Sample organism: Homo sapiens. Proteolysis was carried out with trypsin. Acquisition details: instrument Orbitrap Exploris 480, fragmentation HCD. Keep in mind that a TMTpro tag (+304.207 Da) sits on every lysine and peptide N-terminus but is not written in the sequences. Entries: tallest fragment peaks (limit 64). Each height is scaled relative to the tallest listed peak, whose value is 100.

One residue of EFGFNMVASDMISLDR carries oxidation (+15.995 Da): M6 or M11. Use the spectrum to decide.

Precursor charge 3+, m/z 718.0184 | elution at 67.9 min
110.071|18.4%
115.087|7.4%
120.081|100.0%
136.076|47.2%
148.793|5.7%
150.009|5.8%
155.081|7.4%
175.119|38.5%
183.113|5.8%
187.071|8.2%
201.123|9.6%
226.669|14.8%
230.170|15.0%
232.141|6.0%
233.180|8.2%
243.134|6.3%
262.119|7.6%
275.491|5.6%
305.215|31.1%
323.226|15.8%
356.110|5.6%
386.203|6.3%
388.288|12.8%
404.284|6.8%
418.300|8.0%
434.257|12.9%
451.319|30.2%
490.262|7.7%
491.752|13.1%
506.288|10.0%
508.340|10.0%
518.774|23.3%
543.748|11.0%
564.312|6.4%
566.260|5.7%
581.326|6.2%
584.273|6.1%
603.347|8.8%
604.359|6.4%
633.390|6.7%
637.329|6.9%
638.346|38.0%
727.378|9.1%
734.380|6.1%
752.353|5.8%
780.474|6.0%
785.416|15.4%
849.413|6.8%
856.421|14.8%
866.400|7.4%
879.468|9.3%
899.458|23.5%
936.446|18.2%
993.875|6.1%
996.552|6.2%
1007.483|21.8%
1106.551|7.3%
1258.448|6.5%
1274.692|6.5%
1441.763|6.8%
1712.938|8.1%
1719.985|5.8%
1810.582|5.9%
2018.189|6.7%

y(8) at 936.446, y(9) at 1007.483 and y(10) at 1106.551 can be matched with the modification on M6, but not with it on M11. Site assignment: M6 (EFGFNM[Oxidation]VASDMISLDR).

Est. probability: 99%
Ion assignments: immonium F at 120.08 | y(1) at 175.12 | b(3) at 638.35 | intact tag at 305.22 | b(5) at 899.46 | y(9) at 1007.48 | y(8) at 936.45 | b(4) at 785.42 | b(1) at 434.26 | y(5) at 603.35 | y(4) at 490.26 | y(10) at 1106.55 | y(7) at 849.41 | y(3)-NH3 at 386.20 | b(2) at 581.33 | y(6) at 734.38